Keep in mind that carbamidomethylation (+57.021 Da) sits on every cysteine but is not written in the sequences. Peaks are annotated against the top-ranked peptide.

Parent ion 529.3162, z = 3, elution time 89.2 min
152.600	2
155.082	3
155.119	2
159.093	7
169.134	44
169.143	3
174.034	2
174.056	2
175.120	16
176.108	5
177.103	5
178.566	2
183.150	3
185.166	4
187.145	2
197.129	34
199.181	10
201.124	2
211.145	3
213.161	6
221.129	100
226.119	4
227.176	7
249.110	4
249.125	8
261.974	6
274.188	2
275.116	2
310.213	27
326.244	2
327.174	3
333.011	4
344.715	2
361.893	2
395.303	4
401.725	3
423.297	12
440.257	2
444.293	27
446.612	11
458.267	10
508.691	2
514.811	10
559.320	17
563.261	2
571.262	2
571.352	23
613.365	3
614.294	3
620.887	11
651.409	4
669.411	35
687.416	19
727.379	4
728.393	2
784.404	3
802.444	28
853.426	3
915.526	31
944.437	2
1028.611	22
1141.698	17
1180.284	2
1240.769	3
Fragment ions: {"175.120": "y1", "274.188": "y2", "444.293": "y4", "559.320": "y5", "687.416": "y6", "802.444": "y7", "401.725": "y7++", "915.526": "y8", "458.267": "y8++", "1028.611": "y9", "514.811": "y9++", "1141.698": "y10", "571.352": "y10++", "1240.769": "y11", "620.887": "y11++", "669.411": "y12++", "446.612": "y12+++", "249.125": "b2", "221.129": "a2", "169.134": "PV-CO internal", "185.166": "VL-CO internal", "197.129": "PV internal", "199.181": "LL-CO internal", "213.161": "VL internal", "227.176": "LL internal", "310.213": "PVL internal", "326.244": "VLL internal", "423.297": "PVLL internal", "651.409": "PVLLLD internal"}
Rank 1: TFPVLLLDKDGIVR
Estimated confidence: 99%
Could also be: none
Mods: none | Formula: C74H124N18O20 | Monoisotopic mass: 1584.9239 Da | Precursor mass error: +1.8 ppm | Cleavages seen: 11 of 13 | Neutral mass: 1584.927 Da

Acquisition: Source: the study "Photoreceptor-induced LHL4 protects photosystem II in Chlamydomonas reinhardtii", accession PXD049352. The sample originates from Chlamydomonas reinhardtii. Enzyme: trypsin. Note that the instrument was Orbitrap Exploris 480.